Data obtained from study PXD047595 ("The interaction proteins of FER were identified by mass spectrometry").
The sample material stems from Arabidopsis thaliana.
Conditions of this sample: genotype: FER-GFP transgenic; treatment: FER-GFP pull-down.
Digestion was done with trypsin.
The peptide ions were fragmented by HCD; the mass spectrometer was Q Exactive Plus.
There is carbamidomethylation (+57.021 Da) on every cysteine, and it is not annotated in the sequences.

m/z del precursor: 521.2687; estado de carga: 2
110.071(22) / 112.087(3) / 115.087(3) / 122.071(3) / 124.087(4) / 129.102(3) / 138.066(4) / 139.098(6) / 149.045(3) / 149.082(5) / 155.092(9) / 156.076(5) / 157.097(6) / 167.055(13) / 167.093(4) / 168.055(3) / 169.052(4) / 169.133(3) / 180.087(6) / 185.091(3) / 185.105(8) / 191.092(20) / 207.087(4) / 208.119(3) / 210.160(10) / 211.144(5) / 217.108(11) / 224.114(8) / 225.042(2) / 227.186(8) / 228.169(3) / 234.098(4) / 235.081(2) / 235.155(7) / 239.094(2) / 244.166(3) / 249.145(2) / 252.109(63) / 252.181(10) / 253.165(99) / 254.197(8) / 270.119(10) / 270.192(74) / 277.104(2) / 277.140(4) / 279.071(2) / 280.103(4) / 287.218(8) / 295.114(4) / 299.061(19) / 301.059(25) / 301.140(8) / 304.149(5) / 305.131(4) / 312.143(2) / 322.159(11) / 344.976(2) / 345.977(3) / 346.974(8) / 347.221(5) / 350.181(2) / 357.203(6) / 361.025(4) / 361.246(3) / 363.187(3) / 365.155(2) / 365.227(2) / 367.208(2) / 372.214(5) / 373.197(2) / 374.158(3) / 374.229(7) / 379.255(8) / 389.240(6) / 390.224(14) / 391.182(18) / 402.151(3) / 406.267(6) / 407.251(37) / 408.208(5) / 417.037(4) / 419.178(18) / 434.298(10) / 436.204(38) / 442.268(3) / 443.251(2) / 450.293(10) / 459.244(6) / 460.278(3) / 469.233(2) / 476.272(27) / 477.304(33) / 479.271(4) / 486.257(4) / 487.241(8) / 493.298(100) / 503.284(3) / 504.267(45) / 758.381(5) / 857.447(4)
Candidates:
1) SPVNANQSPK - 90%
Molecular formula: C43H72N14O16 | Precursor error: -2.1 ppm | Explained intensity: 2% | Bonds covered: 4 of 9 | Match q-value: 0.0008 | Observed mass: 1040.523 Da | Stretches of unproven order: S1-P2, N4-A5, N6-S8, P9-K10
Identified fragments: 129.102 -> y1-18, 157.097 -> a2, 185.091 -> b2, 244.166 -> y2, 469.233 -> b5, 758.381 -> y7, 857.447 -> y8